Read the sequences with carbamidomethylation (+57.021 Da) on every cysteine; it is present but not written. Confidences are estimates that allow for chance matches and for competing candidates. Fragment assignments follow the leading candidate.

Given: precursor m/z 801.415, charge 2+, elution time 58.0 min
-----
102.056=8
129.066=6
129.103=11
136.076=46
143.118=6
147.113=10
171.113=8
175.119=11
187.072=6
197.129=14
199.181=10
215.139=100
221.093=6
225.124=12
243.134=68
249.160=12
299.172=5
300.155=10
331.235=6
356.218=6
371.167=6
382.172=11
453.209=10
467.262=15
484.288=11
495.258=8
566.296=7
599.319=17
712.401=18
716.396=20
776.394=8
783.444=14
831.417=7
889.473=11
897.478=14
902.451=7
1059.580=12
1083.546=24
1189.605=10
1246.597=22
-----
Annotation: a1 at 102.056, y1-H2O at 129.103, Y immonium at 136.076, y1 at 147.113, int GE at 187.072, a2 at 215.139, int YG at 221.093, b2-H2O at 225.124, b2 at 243.134, int NAL at 299.172, int ALD at 300.155, y3 at 331.235, b3 at 356.218, int LDH[Oxidation] at 382.172, int ALDH[Oxidation] at 453.209, y4-NH3 at 467.262, y4 at 484.288, int LDH[Oxidation]L at 495.258, y5 at 599.319, y6 at 712.401, y7 at 783.444, y8 at 897.478, y10 at 1083.546, y11 at 1246.597
First choice: EIIYGENALDH[Oxidation]LAK
Certainty: strong, 90%
Modified residues: oxidation on H11; Backbone bonds with an ion: 10 of 13; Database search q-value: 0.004; Neutral mass: 1600.815 Da; Order not fixed by the main ion series: E1-I2, G5-E6, L12-A13

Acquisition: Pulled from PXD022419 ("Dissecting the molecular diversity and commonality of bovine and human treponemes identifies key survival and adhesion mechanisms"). The protein sample was treated with trypsin for digestion. Measurements were performed with Q Exactive as the instrument.